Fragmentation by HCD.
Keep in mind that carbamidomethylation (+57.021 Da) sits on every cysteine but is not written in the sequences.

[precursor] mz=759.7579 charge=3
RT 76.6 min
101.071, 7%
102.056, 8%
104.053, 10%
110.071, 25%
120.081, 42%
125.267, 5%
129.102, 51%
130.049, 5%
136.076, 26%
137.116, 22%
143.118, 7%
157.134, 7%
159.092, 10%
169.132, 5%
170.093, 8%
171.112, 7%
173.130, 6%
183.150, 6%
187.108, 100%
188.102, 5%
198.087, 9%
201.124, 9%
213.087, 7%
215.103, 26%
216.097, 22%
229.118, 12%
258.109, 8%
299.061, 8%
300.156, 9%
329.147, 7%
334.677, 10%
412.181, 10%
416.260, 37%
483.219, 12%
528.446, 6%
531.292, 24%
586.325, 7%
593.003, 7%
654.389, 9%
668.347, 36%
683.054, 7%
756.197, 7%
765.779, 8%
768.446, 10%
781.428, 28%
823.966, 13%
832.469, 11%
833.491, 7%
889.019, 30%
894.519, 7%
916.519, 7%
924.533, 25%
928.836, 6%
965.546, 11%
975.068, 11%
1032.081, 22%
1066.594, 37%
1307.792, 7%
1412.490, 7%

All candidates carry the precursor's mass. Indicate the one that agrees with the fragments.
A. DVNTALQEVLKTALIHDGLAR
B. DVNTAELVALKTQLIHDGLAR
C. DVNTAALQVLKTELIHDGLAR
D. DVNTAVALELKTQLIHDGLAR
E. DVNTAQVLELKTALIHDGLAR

DVNTALQEVLKTALIHDGLAR, listed as A. b and y ions matched: 18 for A, 12 for B, 12 for C, 12 for D and 16 for E.

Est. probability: 99%
Annotation: 416.260 (y4), 531.292 (y5), 668.347 (y6), 334.677 (y6^2), 781.428 (y7), 894.519 (y8), 965.546 (y9), 1066.594 (y10), 1307.792 (y12), 654.389 (y12^2), 768.446 (y14^2), 832.469 (y15^2), 889.019 (y16^2), 924.533 (y17^2), 975.068 (y18^2), 1032.081 (y19^2), 215.103 (b2), 329.147 (b3), 823.966 (y15-NH3^2), 412.181 (b4-H2O), 483.219 (b5-H2O), 187.108 (a2), 143.118 (internal GL-CO), 171.112 (internal GL), 188.102 (internal NT-CO), 198.087 (internal NT-H2O), 201.124 (internal EV-CO), 216.097 (internal NT), 229.118 (internal EV), 258.109 (internal QE), 101.071 (imm. Q), 102.056 (imm. E), 110.071 (imm. H)